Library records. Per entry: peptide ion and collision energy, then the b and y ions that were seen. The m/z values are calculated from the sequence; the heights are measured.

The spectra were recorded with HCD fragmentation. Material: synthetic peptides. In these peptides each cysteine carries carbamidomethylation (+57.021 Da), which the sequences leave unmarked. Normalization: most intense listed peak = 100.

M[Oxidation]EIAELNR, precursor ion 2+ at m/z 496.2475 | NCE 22
175.119,4% (y1)
277.085,64% (b2)
289.162,11% (y2)
301.666,1% (y5++)
358.208,4% (y6++)
390.169,79% (b3)
402.246,25% (y3)
422.730,1% (y7++)
461.206,12% (b4)
531.289,30% (y4)
590.249,5% (b5)
602.326,100% (y5)
703.333,2% (b6)
715.410,50% (y6)
817.376,1% (b7)
844.452,6% (y7)

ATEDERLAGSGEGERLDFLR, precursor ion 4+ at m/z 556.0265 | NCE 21
173.092,18% (b2)
175.119,1% (y1)
288.203,1% (y2)
302.135,1% (b3)
351.656,1% (b6++)
397.875,1% (y10+++)
408.198,2% (b7++)
417.162,1% (b4)
426.886,1% (y11+++)
435.271,1% (y3)
443.717,4% (b8++)
445.893,1% (y12+++)
469.572,1% (y13+++)
472.228,1% (b9++)
503.277,2% (y8++)
515.744,1% (b10++)
559.301,2% (y15+++)
567.799,1% (y9++)
596.309,4% (y10++)
602.315,9% (y16+++)
608.776,1% (b12++)
639.826,3% (y11++)
640.657,22% (y17+++)
668.336,16% (y12++)
683.671,100% (y18+++)
702.305,1% (b6)
703.855,4% (y13++)
717.354,17% (y19+++)
760.397,1% (y14++)
815.389,1% (b7)

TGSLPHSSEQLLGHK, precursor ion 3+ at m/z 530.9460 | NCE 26
147.113,4% (y1)
159.076,24% (b2)
246.108,14% (b3)
284.172,1% (y2)
297.156,2% (b6++)
341.193,11% (y3)
348.214,2% (y6++)
359.193,3% (b4)
454.277,10% (y4)
499.767,3% (y9++)
512.738,6% (b10++)
567.361,8% (y5)
568.296,9% (y10++)
569.280,3% (b11++)
616.823,100% (y11++)
673.365,13% (y12++)
695.420,4% (y6)
716.881,64% (y13++)
722.863,3% (b14++)
745.392,60% (y14++)
824.462,1% (y7)
896.411,3% (b9)
911.495,3% (y8)
998.527,10% (y9)
1024.469,4% (b10)
1135.585,1% (y10)
1232.638,1% (y11)

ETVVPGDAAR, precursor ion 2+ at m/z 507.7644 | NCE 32
175.119,4% (y1)
231.098,6% (b2)
293.651,15% (y6++)
317.193,9% (y3)
330.166,11% (b3)
343.185,1% (y7++)
429.234,1% (b4)
432.220,1% (y4)
489.242,5% (y5)
586.294,100% (y6)
685.363,15% (y7)
784.431,9% (y8)
885.479,1% (y9)

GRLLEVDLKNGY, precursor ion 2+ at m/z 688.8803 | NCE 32
182.081,16% (y1)
214.130,3% (b2)
239.103,10% (y2)
353.146,8% (y3)
440.298,4% (b4)
481.241,9% (y4)
569.341,13% (b5)
569.833,33% (b10++)
594.325,11% (y5)
598.343,14% (b11++)
668.409,11% (b6)
783.436,100% (b7)
896.520,49% (b8)
1024.615,33% (b9)

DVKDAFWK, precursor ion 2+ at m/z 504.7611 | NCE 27
147.113,37% (y1)
215.103,12% (b2)
333.192,12% (y2)
397.713,55% (y6++)
447.248,100% (y7++)
458.225,10% (b4)
480.261,5% (y3)
551.298,15% (y4)
666.325,47% (y5)
676.330,7% (b6)
794.420,57% (y6)
862.409,12% (b7)

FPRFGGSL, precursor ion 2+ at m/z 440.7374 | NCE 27
132.102,46% (y1)
219.134,23% (y2)
245.128,3% (b2)
276.155,2% (y3)
331.674,2% (b6++)
333.177,1% (y4)
367.203,56% (y7++)
375.190,9% (b7++)
401.230,6% (b3)
480.245,3% (y5)
548.298,3% (b4)
605.319,7% (b5)
636.346,29% (y6)
662.341,41% (b6)
733.399,100% (y7)
749.373,77% (b7)

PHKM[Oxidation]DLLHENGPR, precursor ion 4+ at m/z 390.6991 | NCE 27
136.589,2% (y2++)
165.100,1% (y3++)
175.119,20% (y1)
182.111,4% (b3++)
222.122,1% (y4++)
235.119,27% (b2)
255.628,2% (b4++)
272.172,13% (y2)
286.643,2% (y5++)
312.507,1% (y8+++)
313.142,10% (b5++)
329.193,40% (y3)
330.173,6% (b8+++)
355.172,53% (y6++)
363.214,5% (b3)
369.684,8% (b6++)
373.187,7% (b9+++)
399.861,1% (y10+++)
411.201,5% (b10+++)
411.714,30% (y7++)
430.208,4% (b11+++)
442.559,16% (y11+++)
443.236,71% (y4)
468.257,24% (y8++)
488.246,100% (y12+++)
494.755,26% (b8++)
510.249,1% (b4)
525.770,17% (y9++)
559.277,4% (b9++)
572.279,58% (y5)
599.288,8% (y10++)
625.276,4% (b5)
644.809,2% (b11++)
663.335,6% (y11++)
709.338,22% (y6)
738.360,2% (b6)
822.422,4% (y7)
851.444,3% (b7)
935.506,1% (y8)
1050.533,1% (y9)

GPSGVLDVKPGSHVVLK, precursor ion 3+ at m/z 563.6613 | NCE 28
147.113,21% (y1)
155.081,32% (b2)
242.114,19% (b3)
260.197,7% (y2)
299.135,7% (b4)
398.203,20% (b5)
418.753,25% (y8++)
482.801,8% (y9++)
504.280,5% (b11++)
511.287,6% (b6)
532.335,23% (y10++)
589.848,20% (y11++)
626.314,12% (b7)
646.390,62% (y12++)
695.924,11% (y13++)
724.435,36% (y14++)
767.951,100% (y15++)
836.499,33% (y8)

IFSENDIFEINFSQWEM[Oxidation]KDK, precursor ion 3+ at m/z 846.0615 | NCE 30
147.113,10% (y1)
261.160,96% (b2)
262.140,13% (y2)
348.192,19% (b3)
390.235,6% (y3)
477.234,3% (b4)
537.270,21% (y4)
591.277,6% (b5)
607.779,6% (y9++)
664.801,13% (y10++)
666.313,21% (y5)
706.304,23% (b6)
721.343,17% (y11++)
785.864,21% (y12++)
819.388,8% (b7)
852.392,34% (y6)
859.398,60% (y13++)
915.940,29% (y14++)
973.454,16% (y15++)
980.451,13% (y7)
1030.475,34% (y16++)
1067.483,39% (y8)
1094.996,14% (y17++)
1095.499,32% (b9)
1138.512,100% (y18++)
1212.047,25% (y19++)
1214.551,22% (y9)
1328.594,60% (y10)
1441.678,28% (y11)
1570.721,16% (y12)
1717.789,23% (y13)